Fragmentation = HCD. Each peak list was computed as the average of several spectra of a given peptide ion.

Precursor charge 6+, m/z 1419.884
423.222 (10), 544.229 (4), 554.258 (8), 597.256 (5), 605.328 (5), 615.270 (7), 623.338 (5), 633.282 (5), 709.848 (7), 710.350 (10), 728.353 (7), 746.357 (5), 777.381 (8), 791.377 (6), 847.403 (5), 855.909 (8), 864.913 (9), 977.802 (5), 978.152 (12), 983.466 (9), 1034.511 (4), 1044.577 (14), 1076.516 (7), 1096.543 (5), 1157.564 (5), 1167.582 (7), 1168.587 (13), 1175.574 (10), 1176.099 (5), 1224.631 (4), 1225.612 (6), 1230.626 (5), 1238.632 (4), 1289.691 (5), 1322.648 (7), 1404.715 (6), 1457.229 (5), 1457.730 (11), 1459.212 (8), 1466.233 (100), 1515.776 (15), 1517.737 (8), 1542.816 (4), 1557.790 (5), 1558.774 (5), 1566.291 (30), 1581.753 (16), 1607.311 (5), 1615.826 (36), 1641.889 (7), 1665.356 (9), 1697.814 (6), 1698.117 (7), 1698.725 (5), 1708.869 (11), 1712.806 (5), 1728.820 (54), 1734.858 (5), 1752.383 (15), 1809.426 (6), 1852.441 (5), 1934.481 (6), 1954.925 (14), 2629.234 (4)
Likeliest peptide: STSGGTAALGC[+57.0215]LVKDYFPEPVTVSWNSGALTSGVHTFPAVLQSSGLYSLSSVVTVPSSSLGTQTYIC[+57.0215]NVNHKPSNTKVDKR
Confidence in the match: 90%
Mods: carbamidomethylation on C11 and carbamidomethylation on C67
Calculated mass: 8513.2588 Da
Matched intensity: 77%
Ions assigned: 423.22: int(PEPV) | 544.23: b7-H2O | 554.26: int(KDYF) | 615.27: b8-H2O | 623.34: int(PEPVTV) | 633.28: b8 | 709.85: b15^2 | 710.35: b15^2 isotope | 728.35: b9-H2O | 746.36: b9 | 791.38: b16^2 | 855.91: b17-H2O^2 | 864.91: b17^2 | 977.80: y26^3 | 978.15: y26^3 isotope | 1044.58: y9 | 1076.52: b12 | 1157.56: b13-H2O | 1167.58: b23-NH3^2 | 1168.59: y32^3 | 1175.57: b13 | 1176.10: b23^2 | 1230.63: y21^2 | 1457.23: y26-H2O^2 | 1457.73: y26-NH3^2 | 1466.23: y26^2 | 1515.78: y27^2 | 1557.79: y28-NH3^2 | 1566.29: y28^2 | 1581.75: b16 | 1607.31: y29-NH3^2 | 1615.83: y29^2 | 1665.36: y30^2 | 1708.87: y31^2 | 1728.82: b17 | 1752.38: y32^2 | 1852.44: y34^2 | 1954.93: b19